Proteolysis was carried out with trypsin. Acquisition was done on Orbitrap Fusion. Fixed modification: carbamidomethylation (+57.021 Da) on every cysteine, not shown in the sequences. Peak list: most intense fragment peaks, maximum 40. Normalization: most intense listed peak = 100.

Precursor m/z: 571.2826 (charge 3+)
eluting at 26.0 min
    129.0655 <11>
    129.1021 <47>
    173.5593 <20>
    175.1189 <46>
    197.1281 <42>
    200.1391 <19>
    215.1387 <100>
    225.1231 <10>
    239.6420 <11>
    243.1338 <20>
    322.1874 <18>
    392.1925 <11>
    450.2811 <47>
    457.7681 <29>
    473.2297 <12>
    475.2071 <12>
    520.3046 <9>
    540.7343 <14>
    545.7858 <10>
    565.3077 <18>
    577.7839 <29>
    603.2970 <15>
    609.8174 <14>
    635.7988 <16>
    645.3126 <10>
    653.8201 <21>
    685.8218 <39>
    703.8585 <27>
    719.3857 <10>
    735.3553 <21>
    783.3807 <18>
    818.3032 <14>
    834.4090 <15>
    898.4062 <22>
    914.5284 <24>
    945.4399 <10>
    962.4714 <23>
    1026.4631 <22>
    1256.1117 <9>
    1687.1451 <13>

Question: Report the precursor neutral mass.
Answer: Computed: 1710.826 Da. Method: (m/z − 1.00728) × 3.

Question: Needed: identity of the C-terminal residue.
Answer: The residue is lysine (K).

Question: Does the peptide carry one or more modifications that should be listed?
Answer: Modified: yes (oxidation on M10).

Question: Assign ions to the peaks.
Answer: 129.10: y1-H2O, 215.14: a2, 225.12: b2-H2O, 243.13: b2, 392.19: y6(2+), 450.28: y3, 545.79: y9-CH4SO(2+), 565.31: y4, 577.78: y9(2+), 653.82: y11-CH4SO(2+), 685.82: y11(2+), 719.39: y6-CH4SO, 735.36: y12(2+), 783.38: y6, 834.41: y7-CH4SO, 898.41: y7, 962.47: y8-CH4SO, 1026.46: y8

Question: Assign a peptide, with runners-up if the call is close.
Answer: EIVTDKQDAM(ox)DFRK [0.99]